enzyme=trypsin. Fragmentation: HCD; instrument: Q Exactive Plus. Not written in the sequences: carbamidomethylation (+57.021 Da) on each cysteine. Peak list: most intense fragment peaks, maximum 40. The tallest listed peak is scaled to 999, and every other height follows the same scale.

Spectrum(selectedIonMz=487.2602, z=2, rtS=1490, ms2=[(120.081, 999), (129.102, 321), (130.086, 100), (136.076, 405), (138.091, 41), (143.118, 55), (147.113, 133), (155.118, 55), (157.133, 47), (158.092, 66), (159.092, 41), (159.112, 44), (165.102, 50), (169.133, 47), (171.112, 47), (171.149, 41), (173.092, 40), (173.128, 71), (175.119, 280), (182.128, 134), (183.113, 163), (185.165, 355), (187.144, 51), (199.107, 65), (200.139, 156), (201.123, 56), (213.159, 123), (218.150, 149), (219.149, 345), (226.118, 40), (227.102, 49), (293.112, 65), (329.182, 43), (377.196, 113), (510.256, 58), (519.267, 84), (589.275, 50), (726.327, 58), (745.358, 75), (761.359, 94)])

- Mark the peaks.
  158.092: y1-17
175.119: y1
185.165: a2
213.159: b2
377.196: y3
589.275: y5
761.359: y7

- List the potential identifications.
  VIATPDAMR
Confidence: probable

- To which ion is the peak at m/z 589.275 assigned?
  The peak at m/z 589.275 is y5: the last 5 residues (PDAMR), charge 1+.

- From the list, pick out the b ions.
  b2.

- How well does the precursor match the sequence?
  The theoretical m/z is 487.2604, which gives an error of -0.4 ppm.

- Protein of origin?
  Large ribosomal subunit protein uL1 (rplA, A0A080M4E0, Candidatus Accumulibacter), residues 114 to 122.